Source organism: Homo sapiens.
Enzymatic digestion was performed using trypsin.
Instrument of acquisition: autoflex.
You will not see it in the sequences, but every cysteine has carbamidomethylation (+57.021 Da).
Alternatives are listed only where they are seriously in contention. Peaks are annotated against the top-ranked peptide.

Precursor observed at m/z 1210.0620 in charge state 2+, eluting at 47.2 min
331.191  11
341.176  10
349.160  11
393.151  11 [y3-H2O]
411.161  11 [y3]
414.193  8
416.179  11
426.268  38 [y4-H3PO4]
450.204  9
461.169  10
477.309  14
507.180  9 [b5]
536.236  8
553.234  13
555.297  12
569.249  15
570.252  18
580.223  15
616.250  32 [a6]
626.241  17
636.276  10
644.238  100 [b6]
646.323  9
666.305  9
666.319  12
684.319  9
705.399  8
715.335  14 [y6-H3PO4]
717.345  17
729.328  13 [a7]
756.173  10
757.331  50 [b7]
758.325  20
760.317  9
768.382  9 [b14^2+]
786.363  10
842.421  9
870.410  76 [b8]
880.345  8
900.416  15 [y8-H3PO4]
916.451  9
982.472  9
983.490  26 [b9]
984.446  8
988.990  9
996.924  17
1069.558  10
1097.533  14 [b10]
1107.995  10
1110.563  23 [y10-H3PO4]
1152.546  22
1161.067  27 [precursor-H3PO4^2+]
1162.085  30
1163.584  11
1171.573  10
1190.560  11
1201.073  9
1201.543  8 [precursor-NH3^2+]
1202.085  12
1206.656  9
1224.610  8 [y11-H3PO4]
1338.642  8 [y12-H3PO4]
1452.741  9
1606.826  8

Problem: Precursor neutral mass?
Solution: Mass (neutral) 2418.109 Da, computed as (m/z − 1.00728) × 2.

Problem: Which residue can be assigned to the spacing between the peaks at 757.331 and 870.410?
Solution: Subtraction gives 113.079, which matches the residue mass of leucine or isoleucine (L/I) (113.084).

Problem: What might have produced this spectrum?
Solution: TSSACHILINNPINACELS(ph)PK
Reliability: 0.99

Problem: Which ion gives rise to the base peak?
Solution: The ion b6 accounts for m/z 644.238: the first 6 residues (TSSACH), charge 1+.